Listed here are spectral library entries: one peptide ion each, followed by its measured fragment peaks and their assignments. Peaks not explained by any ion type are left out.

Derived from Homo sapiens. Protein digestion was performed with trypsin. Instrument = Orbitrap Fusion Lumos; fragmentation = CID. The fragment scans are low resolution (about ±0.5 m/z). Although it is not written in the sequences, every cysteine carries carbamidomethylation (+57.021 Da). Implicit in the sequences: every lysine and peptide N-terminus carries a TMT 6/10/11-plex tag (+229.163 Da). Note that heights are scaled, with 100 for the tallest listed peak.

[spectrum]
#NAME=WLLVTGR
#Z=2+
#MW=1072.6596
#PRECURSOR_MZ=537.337
741.62;100.0 "b4"
658.54;80.5 "y6"
642.51;79.5 "b3"
528.38;66.2 "parent-H2O++"
416.31;50.6 "b1"
842.64;37.0 "b5"
545.42;29.5 "y5"
899.66;24.5 "b6"
316.24;23.3 "y3-NH3"
432.34;19.7 "y4"
388.30;15.1 "a1"
881.67;13.0 "b6-H2O"
175.15;11.9 "y1"
215.15;9.5 "y2-NH3"
333.23;9.0 "y3"
501.47;7.6 "a2"
415.30;6.7 "y4-NH3"
824.65;5.2 "b5-H2O"
713.62;3.7 "a4"
232.18;3.6 "y2"
Confidence: 99%

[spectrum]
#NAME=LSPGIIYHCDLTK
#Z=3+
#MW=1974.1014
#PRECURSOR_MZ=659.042
865.54;100.0 "y5"
693.85;91.4 "b10++"
973.69;70.6 "b7"
810.62;67.8 "b6"
705.49;65.5 "y4"
556.16;61.5 "b8++"
477.39;54.4 "y2"
697.50;49.2 "b5"
590.52;44.2 "y3"
501.80;43.0 "y6++"
750.36;40.8 "b11++"
583.58;40.2 "y7++"
376.32;31.2 "y1"
706.52;30.2 "y4 M+1"
698.55;26.1 "b5 M+1"
1002.64;22.4 "y6"
478.46;20.4 "y2 M+1"
653.42;19.4 "parent-H2O+++"
591.54;19.2 "y3 M+1"
773.81;13.1 "y11++"
430.38;11.7 "b2"
406.02;9.5 "b6++"
724.89;9.0 "y10++"
343.29;8.3 "b1"
669.56;8.1 "a5"
848.60;7.6 "y5-NH3"
377.28;7.5 "y1 M+1"
1165.68;7.3 "y7"
Confidence: 99%

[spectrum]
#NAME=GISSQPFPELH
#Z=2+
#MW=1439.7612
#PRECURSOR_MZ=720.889
946.63;100.0 "b7"
1285.77;61.6 "b10"
702.51;55.1 "b5"
495.37;44.9 "y4"
1172.72;33.1 "b9"
739.50;17.0 "y6"
712.07;16.1 "parent-H2O++"
918.62;10.8 "a7"
269.19;10.6 "y2"
400.39;6.2 "b2"
684.46;4.7 "b5-H2O"
574.43;4.6 "b4"
477.34;4.5 "y4-H2O"
674.48;4.3 "a5"
799.55;3.1 "b6"
703.49;3.0 "b5 M+1"
459.47;2.9 "a3"
1286.94;2.8 "b10 M+1"
487.43;2.7 "b3"
556.43;2.7 "b4-H2O"
1041.59;2.4 "y9"
251.19;2.2 "y2-H2O"
1257.85;2.2 "a10"
Confidence: 99%